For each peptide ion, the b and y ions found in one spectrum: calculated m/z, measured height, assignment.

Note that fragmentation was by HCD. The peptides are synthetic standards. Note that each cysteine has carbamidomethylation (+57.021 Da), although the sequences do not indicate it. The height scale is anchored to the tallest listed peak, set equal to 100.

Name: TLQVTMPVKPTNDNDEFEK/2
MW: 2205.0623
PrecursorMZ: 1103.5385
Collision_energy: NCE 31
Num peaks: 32
147.113 18 y1
215.139 28 b2
276.155 19 y2
343.198 83 b3
423.224 25 y3
442.266 27 b4
543.314 33 b5
552.266 20 y4
604.757 2 y10++
667.293 8 y5
668.804 9 y11++
674.354 12 b6
766.865 17 y13++
771.407 2 b7
781.336 22 y6
832.385 7 y14++
882.909 8 y15++
896.363 8 y7
932.443 11 y16++
996.473 12 y17++
1010.406 5 y8
1053.015 2 y18++
1208.507 100 y10
1336.602 27 y11
1425.741 7 b13
1435.670 6 y12
1532.723 95 y13
1654.811 4 b15
1663.763 16 y14
1764.811 17 y15
1783.853 4 b16
1863.879 5 y16

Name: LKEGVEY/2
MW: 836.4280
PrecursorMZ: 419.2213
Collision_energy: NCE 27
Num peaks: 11
182.081 100 y1
242.186 13 b2
264.163 1 b5++
311.124 6 y2
328.684 6 b6++
371.229 6 b3
428.250 3 b4
527.319 18 b5
596.256 5 y5
656.361 44 b6
724.351 41 y6

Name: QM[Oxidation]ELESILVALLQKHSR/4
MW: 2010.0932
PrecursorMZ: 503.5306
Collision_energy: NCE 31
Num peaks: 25
175.119 10 y1
262.151 8 y2
276.101 4 b2
351.217 3 y9+++
384.727 17 y6++
388.912 4 y10+++
399.210 21 y3
405.144 4 b3
441.269 31 y7++
476.788 98 y8++
518.228 12 b4
526.322 100 y9++
527.305 23 y4
582.864 90 y10++
639.406 8 y11++
647.271 12 b5
655.363 26 y5
682.922 11 y12++
734.303 24 b6
768.448 24 y6
847.387 8 b7
881.532 12 y7
952.569 16 y8
960.471 3 b8
1051.637 2 y9

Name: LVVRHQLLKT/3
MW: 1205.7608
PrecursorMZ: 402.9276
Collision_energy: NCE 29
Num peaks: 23
120.066 24 y1
213.160 21 b2
234.668 1 b4++
248.160 37 y2
303.198 5 b5++
361.245 9 y3
367.227 50 b6++
370.227 2 y6++
423.769 37 b7++
448.277 7 y7++
468.329 9 b4
474.329 6 y4
480.311 9 b8++
497.811 100 y8++
544.359 3 b9++
547.346 62 y9++
602.387 3 y5
605.388 14 b5
733.447 20 b6
739.446 2 y6
846.531 33 b7
895.547 1 y7
959.615 7 b8

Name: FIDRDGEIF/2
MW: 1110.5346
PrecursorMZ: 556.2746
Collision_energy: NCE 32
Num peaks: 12
166.086 34 y1
261.160 2 b2
279.170 5 y2
417.193 1 b7++
532.288 2 b4
647.315 4 b5
704.336 5 b6
736.362 2 y6
833.379 100 b7
851.389 19 y7
946.463 20 b8
964.473 5 y8

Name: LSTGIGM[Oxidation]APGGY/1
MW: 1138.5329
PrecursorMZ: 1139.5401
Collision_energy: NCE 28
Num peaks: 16
296.124 2 y3
359.193 7 b4
393.177 100 y4
464.214 45 y5
472.277 6 b5
611.249 6 y6
668.271 17 y7
676.333 12 b7
747.371 36 b8
781.355 5 y8
838.376 7 y9
844.423 2 b9
901.445 3 b10
939.424 9 y10
958.466 5 b11
1026.456 2 y11

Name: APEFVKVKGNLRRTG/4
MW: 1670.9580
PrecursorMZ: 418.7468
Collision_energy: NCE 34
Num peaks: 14
169.097 6 b2
333.188 3 y3
376.904 12 y10+++
387.222 23 y7++
409.926 17 y11+++
451.270 67 y8++
458.949 37 y12+++
500.804 88 y9++
501.963 25 y13+++
534.314 23 y14+++
564.852 100 y10++
614.386 66 y11++
687.920 57 y12++
752.441 33 y13++

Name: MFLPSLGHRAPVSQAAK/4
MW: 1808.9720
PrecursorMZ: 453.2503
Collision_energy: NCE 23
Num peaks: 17
147.113 2 y1
279.116 15 b2
289.187 1 y3
374.544 2 y11+++
392.200 3 b3
441.249 19 y13+++
473.600 100 y14+++
504.278 4 y5
511.295 57 y15+++
532.802 3 y10++
560.318 18 y16+++
561.312 19 y11++
576.285 2 b5
617.854 6 y12++
661.370 13 y13++
700.399 1 y7
709.897 75 y14++

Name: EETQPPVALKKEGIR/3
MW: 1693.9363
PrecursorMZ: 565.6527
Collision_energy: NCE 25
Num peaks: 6
259.092 4 b2
457.793 1 y8++
555.853 8 y10++
604.380 100 y11++
668.409 2 y12++
718.933 8 y13++

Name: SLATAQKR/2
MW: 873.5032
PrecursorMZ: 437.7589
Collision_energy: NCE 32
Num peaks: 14
175.119 26 y1
201.123 36 b2
251.658 1 y4++
272.160 6 b3
302.182 8 y5++
303.214 4 y2
337.701 13 y6++
373.208 1 b4
394.243 3 y7++
431.272 9 y3
502.310 22 y4
603.357 44 y5
674.394 100 y6
787.478 1 y7